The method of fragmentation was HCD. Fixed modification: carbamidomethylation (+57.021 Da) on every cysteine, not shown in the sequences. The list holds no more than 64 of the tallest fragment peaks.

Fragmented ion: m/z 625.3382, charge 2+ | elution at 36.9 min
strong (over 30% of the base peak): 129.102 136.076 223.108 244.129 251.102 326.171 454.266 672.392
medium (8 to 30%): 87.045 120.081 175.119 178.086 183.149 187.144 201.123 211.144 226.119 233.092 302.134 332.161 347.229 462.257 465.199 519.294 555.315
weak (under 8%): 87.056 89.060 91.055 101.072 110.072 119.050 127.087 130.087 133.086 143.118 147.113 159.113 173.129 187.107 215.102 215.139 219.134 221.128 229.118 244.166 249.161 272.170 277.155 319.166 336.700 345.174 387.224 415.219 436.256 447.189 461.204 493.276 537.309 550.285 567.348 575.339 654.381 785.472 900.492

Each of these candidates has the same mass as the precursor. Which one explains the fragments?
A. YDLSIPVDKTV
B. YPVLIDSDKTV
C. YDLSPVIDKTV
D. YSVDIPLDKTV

D

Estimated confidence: confident
Explained peaks: y2 219.134, y3 347.229, y4 462.257, y5 575.339, y6 672.392, y6 2+ 336.700, y7 785.472, b2 251.102, b4 465.199, y2-H2O 201.123, y6-H2O 654.381, b2-H2O 233.092, b3-H2O 332.161, b4-H2O 447.189, a2 223.108, SV-CO internal 159.113, IP-CO internal 183.149, SV internal 187.107, IP internal 211.144, VD internal 215.102, DI internal 229.118, DK internal 244.129, SVD internal 302.134, DIP internal 326.171, DKT internal 345.174, SVDI internal 415.219, PLDK internal 454.266, PLDKT internal 555.315, immonium Y 136.076